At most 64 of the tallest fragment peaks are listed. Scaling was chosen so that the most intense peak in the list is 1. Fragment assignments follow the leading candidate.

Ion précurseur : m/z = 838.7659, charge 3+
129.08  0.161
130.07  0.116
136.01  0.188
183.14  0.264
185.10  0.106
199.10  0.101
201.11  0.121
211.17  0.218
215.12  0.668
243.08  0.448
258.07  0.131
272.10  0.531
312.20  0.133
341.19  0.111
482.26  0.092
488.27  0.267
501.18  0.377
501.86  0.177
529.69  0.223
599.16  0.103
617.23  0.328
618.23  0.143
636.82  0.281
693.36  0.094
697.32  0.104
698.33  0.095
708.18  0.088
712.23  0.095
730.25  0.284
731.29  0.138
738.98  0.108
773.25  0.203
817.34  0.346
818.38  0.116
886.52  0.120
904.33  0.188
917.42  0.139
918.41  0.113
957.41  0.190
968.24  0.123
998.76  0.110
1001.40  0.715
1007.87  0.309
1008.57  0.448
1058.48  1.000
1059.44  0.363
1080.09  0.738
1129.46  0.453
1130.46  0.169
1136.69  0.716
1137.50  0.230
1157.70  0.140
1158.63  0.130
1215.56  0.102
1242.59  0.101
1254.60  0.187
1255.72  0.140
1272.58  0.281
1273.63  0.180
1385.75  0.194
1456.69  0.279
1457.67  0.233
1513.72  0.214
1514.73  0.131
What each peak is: [(272.10, "y2 +PR"), (201.11, "y3++ +E"), (488.27, "y4 +S"), (617.23, "y5 +E"), (730.25, "y6 +I"), (817.34, "y7 +S"), (904.33, "y8 +S"), (1001.40, "y9 +P"), (501.18, "y9++"), (1058.48, "y10 +G"), (529.69, "y10++"), (1129.46, "y11 +A"), (1242.59, "y12 +L"), (1007.87, "y18++"), (1080.09, "y20++ +GS"), (1136.69, "y21++ +L"), (243.08, "b2 +EI"), (1157.70, "b10"), (1272.58, "b11 +D"), (636.82, "b11++"), (1385.75, "b12 +L"), (693.36, "b12++"), (1456.69, "b13 +A"), (1513.72, "b14 +G"), (599.16, "y5-H2O"), (712.23, "y6-H2O"), (886.52, "y16-H2O++"), (482.26, "b5-H2O"), (1254.60, "b11-H2O"), (215.12, "a2"), (697.32, "a7"), (136.01, "imm Y"), (618.23, "y5 iso1"), (731.29, "y6 iso1"), (818.38, "y7 iso1"), (1059.44, "y10 iso1"), (1130.46, "y11 iso1"), (1255.72, "b11-H2O iso1"), (1273.63, "b11 iso1"), (1457.67, "b13 iso1"), (1514.73, "b14 iso1")]
Call: EILGSPQRLYDLAGPSSIESEPR (0.99)
PTMs: none
Mass error: -0.1 ppm
Explained intensity: 77%
Backbone bonds with an ion: 15 of 22
From protein: Brefeldin A-inhibited guanine nucleotide-exchange protein 3 (Arfgef3, Q3UGY8)
Location: 368-390
Species: Mus musculus
Order not fixed by the main ion series: E1-I2, G4-S5, P6-Y10, P22-R23

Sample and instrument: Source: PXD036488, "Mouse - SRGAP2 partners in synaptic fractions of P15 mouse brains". The origin of the sample is Mus musculus. Conditions of this sample: strain: Swiss; material: brain synaptic membrane fraction; time: postnatal day 15; extract: co-immunoprecipitation, on-bead tryptic digest. Protease used: trypsin. Mass spectrometer: Orbitrap Fusion. Fragmentation method: HCD. Fragment tolerance: 0.5 m/z.